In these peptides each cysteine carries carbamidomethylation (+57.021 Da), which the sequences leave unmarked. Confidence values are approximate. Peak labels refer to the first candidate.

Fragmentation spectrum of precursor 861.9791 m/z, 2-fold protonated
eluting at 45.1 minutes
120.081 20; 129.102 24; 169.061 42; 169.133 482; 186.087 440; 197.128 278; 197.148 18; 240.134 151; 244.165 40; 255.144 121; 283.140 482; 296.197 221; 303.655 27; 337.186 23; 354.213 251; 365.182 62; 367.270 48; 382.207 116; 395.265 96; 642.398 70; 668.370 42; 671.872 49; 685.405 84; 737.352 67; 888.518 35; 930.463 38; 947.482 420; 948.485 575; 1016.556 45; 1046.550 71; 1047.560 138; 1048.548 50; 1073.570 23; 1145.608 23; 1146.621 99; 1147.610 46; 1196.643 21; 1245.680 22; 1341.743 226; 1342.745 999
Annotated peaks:
737.35 → y7
947.48 → y9 +PI
1046.55 → y10 +V
1341.74 → y13 +PVV
186.09 → b2 +AN
283.14 → b3 +P
382.21 → b4 +V
129.10 → y1-H2O
930.46 → y9-NH3
169.06 → b2-NH3
365.18 → b4-NH3
255.14 → a3
354.21 → a4
296.20 → internal VPV
395.27 → internal VPVV
120.08 → immonium F
Matches: {"ANPVPVVVPIGAEEGFK": "90%"}
Formula: C80H127N19O23 | Error: +4.9 ppm | Matched intensity: 44% | Cleavages seen: 6 of 16 | Protein: Elongation factor G (fusA, A0A0J5VT33) | Measured neutral mass: 1721.944 Da | Residues whose order the peaks leave open: A1-N2, P5-V7, P9-I10, G11-K17

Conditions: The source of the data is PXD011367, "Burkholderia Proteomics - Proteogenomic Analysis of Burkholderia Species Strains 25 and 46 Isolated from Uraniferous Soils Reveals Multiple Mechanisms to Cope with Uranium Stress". Species sampled: Burkholderia sp. H5.7(2011). Conditions of this sample: strain: SRS-46; genome: SAMN08567954; material: cells; treatment: uranyl nitrate; dose: 1000 µM uranium; time: 1 day; medium: 4 M medium with 0.04% yeast extract. Digested with trypsin. Instrument for these spectra: Q Exactive.